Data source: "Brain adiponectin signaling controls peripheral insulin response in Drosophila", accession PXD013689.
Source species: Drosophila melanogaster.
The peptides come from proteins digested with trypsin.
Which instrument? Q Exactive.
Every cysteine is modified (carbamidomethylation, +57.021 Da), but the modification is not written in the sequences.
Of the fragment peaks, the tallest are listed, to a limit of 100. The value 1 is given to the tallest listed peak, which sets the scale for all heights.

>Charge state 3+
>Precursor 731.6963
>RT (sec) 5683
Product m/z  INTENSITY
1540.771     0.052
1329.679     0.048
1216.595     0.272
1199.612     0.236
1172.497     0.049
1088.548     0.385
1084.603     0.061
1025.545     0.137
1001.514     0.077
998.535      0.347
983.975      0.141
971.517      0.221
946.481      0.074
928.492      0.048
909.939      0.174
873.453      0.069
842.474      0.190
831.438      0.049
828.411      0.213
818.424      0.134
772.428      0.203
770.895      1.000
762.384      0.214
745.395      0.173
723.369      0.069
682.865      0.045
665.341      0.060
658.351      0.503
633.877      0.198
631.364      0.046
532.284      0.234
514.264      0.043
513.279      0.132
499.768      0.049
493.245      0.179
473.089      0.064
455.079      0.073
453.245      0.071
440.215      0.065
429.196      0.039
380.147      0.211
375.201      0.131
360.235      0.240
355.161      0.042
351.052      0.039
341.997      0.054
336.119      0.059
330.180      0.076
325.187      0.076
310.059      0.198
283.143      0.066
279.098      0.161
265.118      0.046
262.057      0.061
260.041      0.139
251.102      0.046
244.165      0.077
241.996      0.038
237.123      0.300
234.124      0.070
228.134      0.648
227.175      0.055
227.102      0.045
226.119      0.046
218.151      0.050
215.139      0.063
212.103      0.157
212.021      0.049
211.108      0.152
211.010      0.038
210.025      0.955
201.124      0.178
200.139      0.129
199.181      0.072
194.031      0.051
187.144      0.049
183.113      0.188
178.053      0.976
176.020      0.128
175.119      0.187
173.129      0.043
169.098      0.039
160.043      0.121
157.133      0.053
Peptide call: LNFYDPNLQSQQNVGDGKR, 99%
Mods: none
Formula: C94H145N29O32
Calculated monoisotopic mass: 2192.0610 Da
Intensity explained: 36%
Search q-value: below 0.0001
From protein: Signal recognition particle subunit SRP68 (Srp68, Q9VSS2)
Organism: Drosophila melanogaster
Neutral mass: 2192.067 Da
Ion assignments:
* 175.119 = y1
* 200.139 = a2
* 211.108 = b2-NH3
* 228.134 = b2
* 325.187 = internal-PNL
* 360.235 = y3
* 375.201 = b3
* 440.215 = internal-DPNL
* 453.245 = internal-PNLQ
* 532.284 = y5
* 665.341 = y12++
* 745.395 = y7
* 762.384 = y14-NH3++
* 770.895 = y14++
* 828.411 = y15++
* 873.453 = y8
* 909.939 = y16++
* 1001.514 = y9
* 1088.548 = y10
* 1216.595 = y11
* 1329.679 = y12
* 1540.771 = y14
Likely co-fragmented peptide: TYDLEALPTANQK (2+), giving b2 265.118, b3 380.147, y6 658.351, y8 842.474, y9 971.517, y10 1084.603